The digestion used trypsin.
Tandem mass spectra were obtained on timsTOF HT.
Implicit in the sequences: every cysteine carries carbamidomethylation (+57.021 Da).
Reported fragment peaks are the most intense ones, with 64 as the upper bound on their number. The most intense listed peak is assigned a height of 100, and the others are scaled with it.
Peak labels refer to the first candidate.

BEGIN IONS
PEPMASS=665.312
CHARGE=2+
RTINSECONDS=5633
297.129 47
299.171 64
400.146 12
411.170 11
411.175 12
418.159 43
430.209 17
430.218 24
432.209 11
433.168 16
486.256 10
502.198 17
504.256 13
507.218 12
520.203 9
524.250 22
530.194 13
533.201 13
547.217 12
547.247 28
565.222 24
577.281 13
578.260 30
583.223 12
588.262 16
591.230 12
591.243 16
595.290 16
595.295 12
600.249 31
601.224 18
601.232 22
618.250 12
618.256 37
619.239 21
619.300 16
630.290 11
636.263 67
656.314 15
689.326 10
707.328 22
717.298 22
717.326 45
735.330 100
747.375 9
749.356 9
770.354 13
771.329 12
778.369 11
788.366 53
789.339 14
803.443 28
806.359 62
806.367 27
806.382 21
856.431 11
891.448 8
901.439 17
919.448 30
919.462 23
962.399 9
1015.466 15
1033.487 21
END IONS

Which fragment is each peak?
y2 = 297.129, internal-AIN = 299.171, b4-H2O = 400.146, y3 = 411.170, b4 = 418.159, internal-AINM = 430.209, y4-NH3 = 507.218, y4 = 524.250, b5-H2O = 547.217, b5 = 565.222, y5-NH3 = 578.260, y5 = 595.290, b6-H2O = 618.250, b6-NH3 = 619.239, b6 = 636.263, precursor-H2O^2 = 656.314, b7-H2O = 717.326, b7 = 735.330, a8 = 778.369, b8-H2O = 788.366, b8-NH3 = 789.339, b8 = 806.367, b9-H2O = 901.439, b9 = 919.448, b10-H2O = 1015.466, b10 = 1033.487

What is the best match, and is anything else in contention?
STNDFAVAINMF - 99%